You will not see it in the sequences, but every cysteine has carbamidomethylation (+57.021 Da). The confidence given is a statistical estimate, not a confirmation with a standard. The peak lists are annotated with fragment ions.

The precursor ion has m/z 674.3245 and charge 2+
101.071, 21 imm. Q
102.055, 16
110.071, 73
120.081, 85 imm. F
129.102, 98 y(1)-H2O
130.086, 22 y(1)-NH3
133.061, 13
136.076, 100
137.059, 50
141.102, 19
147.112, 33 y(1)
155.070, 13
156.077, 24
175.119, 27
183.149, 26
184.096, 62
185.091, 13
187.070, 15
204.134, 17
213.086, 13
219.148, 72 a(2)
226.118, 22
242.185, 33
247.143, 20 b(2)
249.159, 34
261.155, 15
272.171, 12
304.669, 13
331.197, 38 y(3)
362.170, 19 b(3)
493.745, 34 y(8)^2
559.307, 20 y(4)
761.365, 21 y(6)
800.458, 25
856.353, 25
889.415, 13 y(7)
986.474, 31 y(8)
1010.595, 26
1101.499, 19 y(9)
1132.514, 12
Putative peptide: VFDPQSDK(+100.02)PSK, probability 0.99
Mods: succinylation on K8
Chemical formula: C59H90N14O22
Theoretical neutral mass: 1346.6354 Da
Mass error: -0.7 ppm
Bonds covered: 7 of 10
Protein: Actin-related protein 2/3 complex subunit 3 (Arpc3, Q9JM76)
Position in protein: 148-158
Taxon: Mus musculus
Observed mass: 1346.634 Da
Stretches of unproven order: V1-F2, S6-D7, P9-S10

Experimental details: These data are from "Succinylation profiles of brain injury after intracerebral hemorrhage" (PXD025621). Sample origin: Mus musculus. Enzymatic digestion was performed using trypsin. Setup: Q Exactive HF, HCD.